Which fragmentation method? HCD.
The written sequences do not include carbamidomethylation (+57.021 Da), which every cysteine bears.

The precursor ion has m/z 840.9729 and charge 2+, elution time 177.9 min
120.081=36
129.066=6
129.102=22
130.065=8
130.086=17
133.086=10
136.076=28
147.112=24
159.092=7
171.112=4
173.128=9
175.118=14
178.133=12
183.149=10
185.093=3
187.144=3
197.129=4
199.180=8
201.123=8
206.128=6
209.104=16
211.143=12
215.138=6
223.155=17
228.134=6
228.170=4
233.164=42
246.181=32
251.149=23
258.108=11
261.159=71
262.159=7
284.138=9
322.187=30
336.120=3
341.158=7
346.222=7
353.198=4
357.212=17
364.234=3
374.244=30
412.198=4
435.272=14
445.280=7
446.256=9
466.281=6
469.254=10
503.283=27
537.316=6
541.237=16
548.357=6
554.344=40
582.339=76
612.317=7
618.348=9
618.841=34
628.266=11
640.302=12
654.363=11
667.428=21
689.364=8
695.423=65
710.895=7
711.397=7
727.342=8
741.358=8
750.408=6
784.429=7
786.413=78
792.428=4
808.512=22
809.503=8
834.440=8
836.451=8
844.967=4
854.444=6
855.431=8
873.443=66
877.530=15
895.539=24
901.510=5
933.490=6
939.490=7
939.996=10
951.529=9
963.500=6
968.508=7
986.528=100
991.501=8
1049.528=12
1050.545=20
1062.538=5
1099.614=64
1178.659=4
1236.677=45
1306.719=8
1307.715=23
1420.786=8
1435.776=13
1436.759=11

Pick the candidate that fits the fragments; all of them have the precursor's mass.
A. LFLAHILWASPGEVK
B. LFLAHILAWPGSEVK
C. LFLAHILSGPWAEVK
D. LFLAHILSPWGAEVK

Answer: D

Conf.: very strong, 99%
Peaks accounted for: [(120.081, "imm. F"), (129.066, "internal GA"), (129.102, "y1-H2O"), (130.086, "y1-NH3"), (147.112, "y1"), (159.092, "imm. W"), (173.128, "internal LS-CO"), (185.093, "internal SP"), (201.123, "internal LS"), (209.104, "internal AH"), (223.155, "internal HI-CO"), (228.170, "y2-H2O"), (233.164, "a2"), (246.181, "y2"), (251.149, "internal HI"), (258.108, "internal GAE"), (261.159, "b2"), (284.138, "internal PW"), (322.187, "internal LAH"), (341.158, "internal PWG"), (357.212, "y3-H2O"), (364.234, "internal HIL"), (374.244, "b3"), (412.198, "internal PWGA"), (435.272, "internal LAHI"), (445.280, "b4"), (446.256, "y4"), (469.254, "internal FLAH"), (503.283, "y5"), (541.237, "internal PWGAE"), (554.344, "a5"), (582.339, "b5"), (618.348, "b11^2"), (618.841, "y11^2"), (654.363, "y12^2"), (667.428, "a6"), (689.364, "y6"), (695.423, "b6"), (710.895, "y13^2"), (711.397, "y13^2 M+1"), (784.429, "y14^2"), (786.413, "y7"), (808.512, "b7"), (855.431, "y8-H2O"), (873.443, "y8"), (877.530, "b8-H2O"), (895.539, "b8"), (968.508, "y9-H2O"), (986.528, "y9"), (1099.614, "y10"), (1178.659, "b10"), (1236.677, "y11"), (1306.719, "b12"), (1307.715, "y12"), (1420.786, "y13"), (1435.776, "b13")]